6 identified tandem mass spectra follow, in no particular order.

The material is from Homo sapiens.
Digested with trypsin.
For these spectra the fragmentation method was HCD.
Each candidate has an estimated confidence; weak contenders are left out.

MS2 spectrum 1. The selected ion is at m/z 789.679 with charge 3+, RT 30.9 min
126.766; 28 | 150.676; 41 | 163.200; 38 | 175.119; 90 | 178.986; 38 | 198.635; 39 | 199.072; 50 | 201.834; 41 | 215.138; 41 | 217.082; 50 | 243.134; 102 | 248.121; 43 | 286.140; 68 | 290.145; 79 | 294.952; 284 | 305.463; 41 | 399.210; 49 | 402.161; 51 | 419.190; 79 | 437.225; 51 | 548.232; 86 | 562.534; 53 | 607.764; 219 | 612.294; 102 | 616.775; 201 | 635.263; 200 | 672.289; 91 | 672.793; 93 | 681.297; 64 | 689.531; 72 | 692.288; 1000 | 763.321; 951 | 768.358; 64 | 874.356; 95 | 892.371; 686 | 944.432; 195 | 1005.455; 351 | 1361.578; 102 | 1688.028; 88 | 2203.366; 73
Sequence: SPTPSAASSSASNSELEAGSEEDR isolated at M+1
Est. probability: 90%
Theoretical neutral mass: 2365.0153 Da
Source protein: Protein phosphatase Slingshot homolog 1 (SSH1, Q8WYL5)
Position in protein: 9-32
Taxon: Homo sapiens
Explained peaks:
mz,ion
175.119,y1+
199.072,int(SE-H2O)
215.138,int(EL-CO)
217.082,int(SE)
243.134,int(EL)
286.140,b3+
290.145,y2+
402.161,y3-NH3+
419.190,y3+
548.232,y4+
612.294,b7+
635.263,y5+
692.288,y6+
763.321,y7+
768.358,b9-H2O+
874.356,y8-H2O+
892.371,y8+
944.432,b11+
1005.455,y9+
1361.578,b15+

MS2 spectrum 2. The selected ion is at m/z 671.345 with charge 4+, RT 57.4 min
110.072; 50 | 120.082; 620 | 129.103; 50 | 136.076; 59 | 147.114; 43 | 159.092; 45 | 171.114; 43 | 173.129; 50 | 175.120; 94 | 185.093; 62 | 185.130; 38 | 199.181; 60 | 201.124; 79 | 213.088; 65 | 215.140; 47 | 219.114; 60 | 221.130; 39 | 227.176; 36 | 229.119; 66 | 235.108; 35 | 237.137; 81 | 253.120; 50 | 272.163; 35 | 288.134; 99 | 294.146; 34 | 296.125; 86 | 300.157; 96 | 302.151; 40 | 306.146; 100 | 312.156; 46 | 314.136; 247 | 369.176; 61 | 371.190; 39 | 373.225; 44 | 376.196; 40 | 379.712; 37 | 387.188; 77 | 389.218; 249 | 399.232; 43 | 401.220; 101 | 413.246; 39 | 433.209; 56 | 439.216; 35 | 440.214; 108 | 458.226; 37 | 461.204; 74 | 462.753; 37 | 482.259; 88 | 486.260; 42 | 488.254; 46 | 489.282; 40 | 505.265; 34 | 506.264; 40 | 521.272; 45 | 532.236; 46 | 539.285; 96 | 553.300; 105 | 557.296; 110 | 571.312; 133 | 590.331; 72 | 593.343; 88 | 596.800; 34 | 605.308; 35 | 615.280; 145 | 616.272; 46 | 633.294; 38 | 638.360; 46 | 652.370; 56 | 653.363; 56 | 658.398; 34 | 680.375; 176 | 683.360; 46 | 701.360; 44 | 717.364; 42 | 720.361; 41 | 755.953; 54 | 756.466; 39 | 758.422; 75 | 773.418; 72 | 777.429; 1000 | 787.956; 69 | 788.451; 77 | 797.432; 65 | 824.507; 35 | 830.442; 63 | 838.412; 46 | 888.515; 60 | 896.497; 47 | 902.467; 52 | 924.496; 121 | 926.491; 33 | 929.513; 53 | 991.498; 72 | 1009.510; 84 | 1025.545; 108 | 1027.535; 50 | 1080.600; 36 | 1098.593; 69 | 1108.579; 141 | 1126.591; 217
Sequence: ETVSQRPGATVPTDFATFPSSAFLR
Est. probability: 90%
Theoretical neutral mass: 2681.3449 Da
Source protein: Dynactin subunit 1 (DCTN1, Q14203)
Position in protein: 1209-1233
Taxon: Homo sapiens
Explained peaks:
mz,ion
120.082,Imm-F
173.129,int(TV-CO)
175.120,y1+
185.093,int(PS)
201.124,int(TV)
213.088,b2-H2O+
219.114,int(FA)
272.163,int(ATV)
288.134,int(SAF-H2O)
296.125,int(PTD-H2O)
306.146,int(SAF)
312.156,b3-H2O+
314.136,int(PTD)
389.218,y7++
433.209,int(TFPS)
461.204,int(PTDF)
462.753,y8++
489.282,y4-NH3+
593.343,y5+
633.294,int(PTDFAT)
680.375,y6+
701.360,b6+
720.361,b14++
777.429,y7+
838.412,b8-NH3+
924.496,y8+
1009.510,b10-H2O+
1025.545,y9+
1098.593,a11+
1108.579,b11-H2O+
1126.591,b11+

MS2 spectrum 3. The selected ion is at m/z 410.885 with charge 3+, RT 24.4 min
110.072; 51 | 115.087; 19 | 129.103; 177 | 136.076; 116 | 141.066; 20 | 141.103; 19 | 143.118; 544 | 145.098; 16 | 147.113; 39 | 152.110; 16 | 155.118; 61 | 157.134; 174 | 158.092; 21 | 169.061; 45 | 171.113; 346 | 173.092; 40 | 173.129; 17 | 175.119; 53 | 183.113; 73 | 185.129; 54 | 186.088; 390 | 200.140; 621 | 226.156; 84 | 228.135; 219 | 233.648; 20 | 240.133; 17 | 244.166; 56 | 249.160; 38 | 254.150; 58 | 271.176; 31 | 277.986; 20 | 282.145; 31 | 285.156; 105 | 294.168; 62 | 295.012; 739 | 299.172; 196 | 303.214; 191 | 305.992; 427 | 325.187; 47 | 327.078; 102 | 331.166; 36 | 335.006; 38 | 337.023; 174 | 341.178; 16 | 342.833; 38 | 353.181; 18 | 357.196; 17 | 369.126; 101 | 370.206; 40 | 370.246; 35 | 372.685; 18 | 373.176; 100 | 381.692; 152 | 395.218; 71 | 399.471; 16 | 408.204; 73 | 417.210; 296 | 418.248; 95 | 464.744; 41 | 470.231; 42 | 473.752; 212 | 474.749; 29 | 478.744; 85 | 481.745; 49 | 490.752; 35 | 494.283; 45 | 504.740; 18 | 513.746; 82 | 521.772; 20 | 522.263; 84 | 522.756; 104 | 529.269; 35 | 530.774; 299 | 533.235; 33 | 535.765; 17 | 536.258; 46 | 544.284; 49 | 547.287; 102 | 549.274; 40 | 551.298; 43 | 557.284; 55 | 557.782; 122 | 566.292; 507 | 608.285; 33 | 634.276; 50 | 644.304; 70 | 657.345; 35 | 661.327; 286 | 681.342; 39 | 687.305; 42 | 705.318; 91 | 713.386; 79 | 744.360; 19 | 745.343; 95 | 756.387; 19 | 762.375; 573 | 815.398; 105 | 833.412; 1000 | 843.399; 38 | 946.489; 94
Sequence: VANIATNEDRK
Est. probability: 99%
Theoretical neutral mass: 1229.6364 Da
Source protein: Leucine-rich repeat-containing protein 49 (LRRC49, Q8IUZ0)
Position in protein: 356-366
Taxon: Homo sapiens
Explained peaks:
mz,ion
129.103,y1-H2O+
143.118,a2+
145.098,int(AT-CO)
147.113,y1+
152.110,y2++
157.134,int(IA-CO)
158.092,int(AN-CO)
171.113,b2+
173.092,int(AT)
185.129,int(IA)
186.088,int(AN)
200.140,int(NI-CO)
228.135,int(NI)
285.156,b3+
299.172,int(ANI)
303.214,y2+
331.166,y5++
370.206,int(ANIA)
372.685,y6-H2O++
373.176,y6-NH3++
381.692,y6++
408.204,y7-H2O++
417.210,y7++
464.744,y8-H2O++
473.752,y8++
521.772,y9-H2O++
522.263,y9-NH3++
529.269,y4-H2O+
530.774,y9++
547.287,y4+
557.284,y10-H2O++
557.782,y10-NH3++
566.292,y10++
644.304,y5-NH3+
661.327,y5+
744.360,y6-H2O+
745.343,y6-NH3+
762.375,y6+
815.398,y7-H2O+
833.412,y7+
946.489,y8+

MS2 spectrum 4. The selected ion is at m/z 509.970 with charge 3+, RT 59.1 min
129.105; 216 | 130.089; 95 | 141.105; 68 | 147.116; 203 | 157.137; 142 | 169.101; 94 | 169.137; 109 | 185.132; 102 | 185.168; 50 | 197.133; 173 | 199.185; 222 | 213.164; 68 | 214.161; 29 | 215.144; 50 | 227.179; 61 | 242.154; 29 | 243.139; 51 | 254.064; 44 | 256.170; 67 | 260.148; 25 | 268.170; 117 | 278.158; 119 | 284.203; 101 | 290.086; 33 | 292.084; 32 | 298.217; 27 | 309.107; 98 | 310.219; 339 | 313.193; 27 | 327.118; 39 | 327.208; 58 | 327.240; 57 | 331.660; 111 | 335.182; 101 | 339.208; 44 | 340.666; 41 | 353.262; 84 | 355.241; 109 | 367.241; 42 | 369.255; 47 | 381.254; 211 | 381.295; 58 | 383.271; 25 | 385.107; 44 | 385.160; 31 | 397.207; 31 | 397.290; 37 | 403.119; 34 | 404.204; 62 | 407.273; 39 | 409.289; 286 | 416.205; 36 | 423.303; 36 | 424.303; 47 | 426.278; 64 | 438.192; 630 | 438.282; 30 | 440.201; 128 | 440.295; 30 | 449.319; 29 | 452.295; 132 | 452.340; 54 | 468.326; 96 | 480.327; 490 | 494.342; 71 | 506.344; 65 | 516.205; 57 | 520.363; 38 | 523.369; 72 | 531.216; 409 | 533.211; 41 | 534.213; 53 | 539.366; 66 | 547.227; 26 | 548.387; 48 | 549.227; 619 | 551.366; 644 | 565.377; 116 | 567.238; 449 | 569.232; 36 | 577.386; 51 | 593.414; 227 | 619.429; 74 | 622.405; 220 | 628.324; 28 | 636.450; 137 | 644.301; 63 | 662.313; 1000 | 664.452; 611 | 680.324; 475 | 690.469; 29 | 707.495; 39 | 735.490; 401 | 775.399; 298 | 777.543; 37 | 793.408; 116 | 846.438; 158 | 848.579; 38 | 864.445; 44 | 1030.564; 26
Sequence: APVLVALALIESGM(ox)K
Est. probability: 95%
Theoretical neutral mass: 1526.8742 Da
Source protein: Protein tyrosine phosphatase type IVA 3 (PTP4A3, O75365)
Position in protein: 111-125
Taxon: Homo sapiens
Explained peaks:
mz,ion
141.105,a2+
147.116,y1+
268.170,b3+
331.660,y6-H2O++
340.666,y6++
381.254,b4+
397.207,y7++
480.327,b5+
549.227,y5-H2O+
567.238,y5+
636.450,a7+
662.313,y6-H2O+
664.452,b7+
680.324,y6+
735.490,b8+
775.399,y7-H2O+
793.408,y7+
846.438,y8-H2O+
864.445,y8+
1030.564,y10-H2O+

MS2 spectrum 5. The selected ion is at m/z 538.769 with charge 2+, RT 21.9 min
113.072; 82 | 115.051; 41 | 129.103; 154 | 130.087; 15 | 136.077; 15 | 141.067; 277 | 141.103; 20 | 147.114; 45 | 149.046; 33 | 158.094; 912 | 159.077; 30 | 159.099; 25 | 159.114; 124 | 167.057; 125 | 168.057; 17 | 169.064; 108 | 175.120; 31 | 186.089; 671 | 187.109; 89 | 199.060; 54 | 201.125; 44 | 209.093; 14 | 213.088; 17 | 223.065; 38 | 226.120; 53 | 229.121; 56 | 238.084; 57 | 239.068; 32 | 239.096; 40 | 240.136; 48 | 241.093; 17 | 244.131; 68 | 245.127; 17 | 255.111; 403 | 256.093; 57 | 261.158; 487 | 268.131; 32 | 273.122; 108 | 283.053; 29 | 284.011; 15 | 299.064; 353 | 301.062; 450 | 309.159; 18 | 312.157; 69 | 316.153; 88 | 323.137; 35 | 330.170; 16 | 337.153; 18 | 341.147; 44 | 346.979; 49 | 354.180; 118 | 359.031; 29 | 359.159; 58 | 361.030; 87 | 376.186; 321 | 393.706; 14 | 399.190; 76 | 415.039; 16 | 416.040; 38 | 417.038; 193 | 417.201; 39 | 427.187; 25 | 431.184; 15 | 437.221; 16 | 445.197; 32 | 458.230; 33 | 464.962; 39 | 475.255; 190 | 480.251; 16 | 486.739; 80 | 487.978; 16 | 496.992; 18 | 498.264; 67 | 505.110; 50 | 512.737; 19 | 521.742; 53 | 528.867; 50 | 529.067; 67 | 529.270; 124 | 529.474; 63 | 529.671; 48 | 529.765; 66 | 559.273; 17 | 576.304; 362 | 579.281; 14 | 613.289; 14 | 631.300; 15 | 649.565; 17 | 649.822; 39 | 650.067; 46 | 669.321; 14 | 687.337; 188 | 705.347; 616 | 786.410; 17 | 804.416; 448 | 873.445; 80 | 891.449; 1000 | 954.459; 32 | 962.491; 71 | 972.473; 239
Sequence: NASVETVDNK
Est. probability: 99%
Theoretical neutral mass: 1075.5146 Da
Source protein: Uncharacterized protein C11orf24 (C11orf24, Q96F05)
Position in protein: 41-50
Taxon: Homo sapiens
Explained peaks:
mz,ion
129.103,y1-H2O+
130.087,y1-NH3+
141.067,int(AS-H2O)
147.114,y1+
158.094,a2+
159.077,int(AS)
159.099,a2+ M+1
159.114,int(SV-CO)
169.064,b2-NH3+
186.089,b2+
187.109,int(SV)
201.125,int(TV)
229.121,int(VE)
244.131,y2-NH3+
245.127,a3+
255.111,b3-H2O+
256.093,b3-NH3+
261.158,y2+
273.122,b3+
312.157,int(VET-H2O)
316.153,int(SVE)
330.170,int(VET)
354.180,b4-H2O+
359.159,y3-NH3+
376.186,y3+
393.706,y7-H2O++
417.201,int(SVET)
437.221,y8-H2O++
445.197,int(ETVD)
458.230,y4-NH3+
475.255,y4+
529.765,precursor-H2O++
559.273,y5-NH3+
576.304,y5+
687.337,y6-H2O+
705.347,y6+
786.410,y7-H2O+
804.416,y7+
873.445,y8-H2O+
891.449,y8+
962.491,y9+

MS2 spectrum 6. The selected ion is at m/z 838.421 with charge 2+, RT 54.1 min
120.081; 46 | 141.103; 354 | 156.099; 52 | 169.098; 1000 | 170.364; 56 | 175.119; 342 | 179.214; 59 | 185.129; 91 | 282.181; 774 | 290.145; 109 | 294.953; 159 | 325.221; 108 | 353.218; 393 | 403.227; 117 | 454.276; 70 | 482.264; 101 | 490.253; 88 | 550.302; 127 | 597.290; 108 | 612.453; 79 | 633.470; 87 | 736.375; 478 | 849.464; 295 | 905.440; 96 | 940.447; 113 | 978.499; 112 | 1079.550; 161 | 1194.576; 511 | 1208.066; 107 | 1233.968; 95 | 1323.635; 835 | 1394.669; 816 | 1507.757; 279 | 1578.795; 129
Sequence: PALAEDTEIWFLDR
Est. probability: 99%
Theoretical neutral mass: 1674.8253 Da
Source protein: Tubulin polyglutamylase complex subunit 2 (TPGS2, Q68CL5)
Position in protein: 165-178
Taxon: Homo sapiens
Explained peaks:
mz,ion
120.081,Imm-F
141.103,a2+
169.098,b2+
175.119,y1+
185.129,int(AL)
282.181,b3+
290.145,y2+
353.218,b4+
403.227,y3+
482.264,b5+
550.302,y4+
597.290,b6+
736.375,y5+
849.464,y6+
940.447,b9+
978.499,y7+
1079.550,y8+
1194.576,y9+
1323.635,y10+
1394.669,y11+
1507.757,y12+
1578.795,y13+